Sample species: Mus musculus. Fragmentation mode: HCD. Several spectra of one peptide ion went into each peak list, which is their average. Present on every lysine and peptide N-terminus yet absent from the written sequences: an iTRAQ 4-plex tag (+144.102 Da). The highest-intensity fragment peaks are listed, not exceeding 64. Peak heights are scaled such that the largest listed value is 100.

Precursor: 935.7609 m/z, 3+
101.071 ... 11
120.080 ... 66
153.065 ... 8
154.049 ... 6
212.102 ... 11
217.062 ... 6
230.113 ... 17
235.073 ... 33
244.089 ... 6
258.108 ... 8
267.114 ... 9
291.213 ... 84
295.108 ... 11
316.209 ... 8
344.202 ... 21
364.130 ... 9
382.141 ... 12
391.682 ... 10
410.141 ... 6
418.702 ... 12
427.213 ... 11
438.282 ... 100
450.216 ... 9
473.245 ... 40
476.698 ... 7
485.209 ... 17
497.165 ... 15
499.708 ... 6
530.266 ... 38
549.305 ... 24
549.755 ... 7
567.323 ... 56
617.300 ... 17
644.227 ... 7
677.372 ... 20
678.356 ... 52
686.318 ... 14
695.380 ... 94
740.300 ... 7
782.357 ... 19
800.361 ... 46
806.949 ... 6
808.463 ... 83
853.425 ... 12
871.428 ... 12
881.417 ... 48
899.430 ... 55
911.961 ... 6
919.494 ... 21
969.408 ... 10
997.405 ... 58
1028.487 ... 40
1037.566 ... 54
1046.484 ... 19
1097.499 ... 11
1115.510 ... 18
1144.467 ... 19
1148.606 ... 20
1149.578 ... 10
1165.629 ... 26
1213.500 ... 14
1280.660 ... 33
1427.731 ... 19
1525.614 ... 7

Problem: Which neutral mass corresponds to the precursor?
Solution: 2804.261 Da, found by subtracting 1.00728 from the m/z and multiplying the difference by 3.

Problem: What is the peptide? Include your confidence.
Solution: AGAEGSS[Phospho]NVFSM[Oxidation]FDQTQIQEFK (0.95)

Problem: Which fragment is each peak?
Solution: {"101.071": "imm. Q", "120.080": "imm. F", "212.102": "internal-QT-H2O", "217.062": "internal-SM[Oxidation]-H2O", "230.113": "internal-QT", "235.073": "internal-SM[Oxidation]", "244.089": "internal-DQ", "258.108": "internal-QE", "267.114": "internal-M[Oxidation]F-CO", "291.213": "y1", "295.108": "internal-M[Oxidation]F", "316.209": "a3", "344.202": "b3", "364.130": "internal-FSM[Oxidation]-H2O", "382.141": "internal-FSM[Oxidation]", "410.141": "internal-M[Oxidation]FD", "438.282": "y2", "473.245": "b4", "497.165": "internal-SM[Oxidation]FD", "530.266": "b5", "549.305": "y3-H2O", "567.323": "y3", "617.300": "b6", "677.372": "y4-H2O", "678.356": "y4-NH3", "686.318": "b7-H3PO4", "695.380": "y4", "800.361": "b8-H3PO4", "808.463": "y5", "899.430": "b9-H3PO4", "919.494": "y6-NH3", "969.408": "a9", "997.405": "b9", "1037.566": "y7", "1046.484": "b10-H3PO4", "1144.467": "b10", "1148.606": "y8-NH3", "1165.629": "y8", "1213.500": "b11-H2O", "1280.660": "y9", "1427.731": "y10", "1525.614": "b13"}

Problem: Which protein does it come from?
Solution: Myosin regulatory light chain 11 (Myl11, P97457), residues 10 to 31.

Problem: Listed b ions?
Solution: b3, b4, b5, b6, b9, b10 and b13.

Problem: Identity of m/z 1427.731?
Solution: m/z 1427.731 corresponds to y10, i.e. the last 10 residues (FDQTQIQEFK), charge 1+.

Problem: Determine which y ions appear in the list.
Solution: y1, y2, y3, y4, y5, y7, y8, y9 and y10.